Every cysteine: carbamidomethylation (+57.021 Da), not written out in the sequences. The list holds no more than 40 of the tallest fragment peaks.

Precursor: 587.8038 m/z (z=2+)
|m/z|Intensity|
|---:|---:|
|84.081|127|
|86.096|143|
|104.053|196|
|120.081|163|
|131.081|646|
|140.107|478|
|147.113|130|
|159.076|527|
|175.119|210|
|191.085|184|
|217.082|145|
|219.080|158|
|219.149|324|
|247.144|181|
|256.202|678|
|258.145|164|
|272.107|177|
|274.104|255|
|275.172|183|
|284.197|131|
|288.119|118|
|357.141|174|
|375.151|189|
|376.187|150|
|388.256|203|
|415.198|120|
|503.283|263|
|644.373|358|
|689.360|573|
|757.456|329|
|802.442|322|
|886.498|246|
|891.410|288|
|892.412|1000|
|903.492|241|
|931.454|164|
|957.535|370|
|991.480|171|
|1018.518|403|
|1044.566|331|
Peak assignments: none made
Suggested sequence: unassigned
Neutral mass: 1173.593 Da

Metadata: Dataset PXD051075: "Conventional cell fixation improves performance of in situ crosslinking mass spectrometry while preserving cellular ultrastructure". Species in the dataset: Escherichia coli and Homo sapiens. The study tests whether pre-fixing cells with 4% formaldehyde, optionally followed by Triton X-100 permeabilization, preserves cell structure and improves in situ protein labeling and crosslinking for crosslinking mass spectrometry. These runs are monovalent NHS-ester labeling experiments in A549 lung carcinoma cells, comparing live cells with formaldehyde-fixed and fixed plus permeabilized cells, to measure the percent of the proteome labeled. Experimental condition: strain: A549; material: cells; treatment: 4% formaldehyde fixation; dose: 1 mM labeling reagent; time: 30 min labeling; medium: Ham's F-12K with 10% FBS. Protein digestion was performed with trypsin. Acquired on Orbitrap Eclipse with HCD.